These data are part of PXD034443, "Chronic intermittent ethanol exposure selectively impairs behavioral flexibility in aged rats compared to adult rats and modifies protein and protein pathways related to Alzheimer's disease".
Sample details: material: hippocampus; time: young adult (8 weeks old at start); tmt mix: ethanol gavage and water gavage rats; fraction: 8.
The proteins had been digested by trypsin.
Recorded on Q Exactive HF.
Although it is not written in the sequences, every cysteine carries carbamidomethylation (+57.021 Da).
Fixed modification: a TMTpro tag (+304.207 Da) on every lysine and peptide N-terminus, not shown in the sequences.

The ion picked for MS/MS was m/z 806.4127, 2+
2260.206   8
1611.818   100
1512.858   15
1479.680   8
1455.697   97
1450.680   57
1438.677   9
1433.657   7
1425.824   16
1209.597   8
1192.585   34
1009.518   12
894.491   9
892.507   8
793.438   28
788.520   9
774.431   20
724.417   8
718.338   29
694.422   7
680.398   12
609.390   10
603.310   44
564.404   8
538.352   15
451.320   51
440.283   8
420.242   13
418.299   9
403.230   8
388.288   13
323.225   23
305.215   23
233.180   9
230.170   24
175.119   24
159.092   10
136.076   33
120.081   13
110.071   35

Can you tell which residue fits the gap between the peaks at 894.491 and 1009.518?
Taking the difference yields 115.027, in agreement with aspartate (D), residue mass 115.027.

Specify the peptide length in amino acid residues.
It has 11 residues.

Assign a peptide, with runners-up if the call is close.
1) DFLVDDAEVER (confidence 0.99)

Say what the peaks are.
Imm-F (120.081) | y(1) (175.119) | cleaved tag (305.215) | y(3) (403.230) | b(1) (420.242) | y(5) (603.310) | b(3) (680.398) | y(6) (718.338) | b(5) (894.491) | b(6) (1009.518) | y(10) (1192.585) | b(8) (1209.597) | p (1611.818)

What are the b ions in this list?
b1, b3, b5, b6 and b8.

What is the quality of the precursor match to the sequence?
The m/z calculates to 806.4129, so the error is -0.3 ppm.